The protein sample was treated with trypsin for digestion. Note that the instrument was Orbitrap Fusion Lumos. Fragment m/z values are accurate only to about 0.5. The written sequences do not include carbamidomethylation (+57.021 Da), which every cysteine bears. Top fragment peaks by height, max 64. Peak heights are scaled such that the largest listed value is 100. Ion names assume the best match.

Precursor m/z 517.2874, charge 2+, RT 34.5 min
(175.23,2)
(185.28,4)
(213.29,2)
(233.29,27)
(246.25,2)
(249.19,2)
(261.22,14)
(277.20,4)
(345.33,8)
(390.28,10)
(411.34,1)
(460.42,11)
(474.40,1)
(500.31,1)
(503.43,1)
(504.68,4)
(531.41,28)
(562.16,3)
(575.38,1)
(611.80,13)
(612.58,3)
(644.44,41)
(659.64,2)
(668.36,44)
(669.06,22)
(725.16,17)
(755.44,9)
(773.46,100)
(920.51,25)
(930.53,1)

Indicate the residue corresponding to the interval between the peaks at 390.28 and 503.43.
Taking the difference yields 113.15, in agreement with leucine or isoleucine (L/I), residue mass 113.08.

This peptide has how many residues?
It has 9 residues.

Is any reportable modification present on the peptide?
No, nothing to report.

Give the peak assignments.
175.23 y1 +R | 246.25 y2 +A | 345.33 y3 +V | 460.42 y4 +D | 531.41 y5 +A | 644.44 y6 +L | 773.46 y7 +E | 920.51 y8 +F | 261.22 b2 +LF | 390.28 b3 +E | 503.43 b4 +L | 755.44 y7-H2O | 233.29 a2

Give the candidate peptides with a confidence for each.
LFELADVAR
Estimated confidence: high

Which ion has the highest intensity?
m/z 773.46 is labelled y7, which refers to the last 7 residues (ELADVAR), charge 1+.